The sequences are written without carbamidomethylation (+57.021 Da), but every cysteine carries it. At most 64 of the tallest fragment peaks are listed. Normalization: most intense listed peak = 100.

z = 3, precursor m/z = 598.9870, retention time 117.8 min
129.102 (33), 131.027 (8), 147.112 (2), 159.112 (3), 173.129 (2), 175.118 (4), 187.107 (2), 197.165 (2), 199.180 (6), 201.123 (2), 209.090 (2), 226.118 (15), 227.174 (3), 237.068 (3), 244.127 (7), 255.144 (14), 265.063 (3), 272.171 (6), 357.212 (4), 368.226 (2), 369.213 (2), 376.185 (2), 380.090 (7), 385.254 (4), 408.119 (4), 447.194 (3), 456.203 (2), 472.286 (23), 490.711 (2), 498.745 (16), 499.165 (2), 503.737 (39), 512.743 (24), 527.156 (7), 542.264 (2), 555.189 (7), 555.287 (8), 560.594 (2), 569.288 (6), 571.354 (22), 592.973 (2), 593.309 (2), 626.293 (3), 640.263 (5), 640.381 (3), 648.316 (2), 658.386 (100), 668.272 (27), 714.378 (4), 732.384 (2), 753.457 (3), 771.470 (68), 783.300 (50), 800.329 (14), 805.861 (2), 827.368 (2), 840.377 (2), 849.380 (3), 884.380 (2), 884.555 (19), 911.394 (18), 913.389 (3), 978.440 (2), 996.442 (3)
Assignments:
SV-28 internal 159.11
IS-28 internal 173.13
y1 175.12
SV internal 187.11
LI-28 internal 199.18
IS internal 201.12
LI internal 227.17
DK internal 244.13
y2-17 255.14
y2 272.17
LDK internal 357.21
y3-17 368.23
FLD internal 376.19
y3 385.25
b3 408.12
b7-18(2+) 447.19
b7(2+) 456.20
y4 472.29
b8-18(2+) 503.74
b8(2+) 512.74
b4 555.19
b9(2+) 569.29
y5 571.35
prec-17(3+) 593.31
y6-18 640.38
y6 658.39
b5 668.27
y7-18 753.46
y7 771.47
b6 783.30
y8 884.56
b7 911.39
Candidate: M(+15.99)YD(-18.01)FLDKLISVSLPR
Match probability: 80%
Measured neutral mass: 1793.939 Da

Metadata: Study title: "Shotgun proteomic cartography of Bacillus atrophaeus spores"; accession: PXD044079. The sample comes from Bacillus atrophaeus ATCC 9372. Experimental condition: strain: ATCC 9372; material: spores; extract: SDS-PAGE single band, trypsin digest. The sample was digested using trypsin. Run on Q Exactive HF.